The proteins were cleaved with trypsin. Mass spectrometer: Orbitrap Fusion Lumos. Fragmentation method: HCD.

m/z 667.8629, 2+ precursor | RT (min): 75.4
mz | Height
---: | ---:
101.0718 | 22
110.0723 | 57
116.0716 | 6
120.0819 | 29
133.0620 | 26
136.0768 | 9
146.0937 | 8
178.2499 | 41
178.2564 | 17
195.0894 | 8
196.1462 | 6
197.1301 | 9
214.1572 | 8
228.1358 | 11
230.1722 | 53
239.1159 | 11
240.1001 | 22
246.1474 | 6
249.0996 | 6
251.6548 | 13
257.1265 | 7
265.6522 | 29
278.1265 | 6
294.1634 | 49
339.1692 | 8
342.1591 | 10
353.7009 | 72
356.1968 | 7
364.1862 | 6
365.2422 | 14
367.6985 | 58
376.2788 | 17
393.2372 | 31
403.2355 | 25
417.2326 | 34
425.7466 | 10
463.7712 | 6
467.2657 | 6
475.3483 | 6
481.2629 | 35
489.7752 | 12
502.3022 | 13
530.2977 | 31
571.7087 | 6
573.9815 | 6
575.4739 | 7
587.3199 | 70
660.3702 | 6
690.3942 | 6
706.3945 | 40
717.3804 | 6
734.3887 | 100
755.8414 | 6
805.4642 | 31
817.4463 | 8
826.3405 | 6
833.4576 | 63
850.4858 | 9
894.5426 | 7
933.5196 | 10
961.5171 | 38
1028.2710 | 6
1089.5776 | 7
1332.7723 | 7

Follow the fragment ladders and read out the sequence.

The precursor ion at m/z 667.8629 carries charge 2+, so its neutral mass is 1333.711 Da.

b series, read from the N-terminus, starting from a proton (1.007):
b1 393.2372: +392.2299 = Y with the terminal +229.16
b2 530.2977: +137.0605 = H
b3 587.3199: +57.0222 = G
b4 734.3887: +147.0688 = F
b5 833.4576: +99.0689 = V
b6 961.5171: +128.0595 = Q
b7 1089.5776: +128.0605 = Q
How far from the last b ion to MH+ minus water? 227.13 = possibly A + R, or L/I + N, or Q + V

Result: [+229.1629]-YHGFVQQ[227.13], incomplete where a mass is shown.

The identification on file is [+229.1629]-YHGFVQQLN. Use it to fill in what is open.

227.13: LN, 227.127 by calculation
Calculated mass 1333.698 Da; observed 1333.711 Da.

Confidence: firm, 99%
Ion assignments: 101.0718 imm. Q, 110.0723 imm. H, 120.0819 imm. F, 133.0620 y(1), 136.0768 imm. Y, 195.0894 internal HG, 228.1358 y(2)-H2O, 230.1722 cleaved tag, 246.1474 y(2), 257.1265 internal QQ, 342.1591 internal HGF, 356.1968 y(3)-H2O, 365.2422 a(1), 367.6985 b(4)²⁺, 393.2372 b(1), 417.2326 b(5)²⁺, 481.2629 b(6)²⁺, 502.3022 a(2), 530.2977 b(2), 587.3199 b(3), 706.3945 a(4), 734.3887 b(4), 805.4642 a(5), 833.4576 b(5), 933.5196 a(6), 961.5171 b(6), 1089.5776 b(7)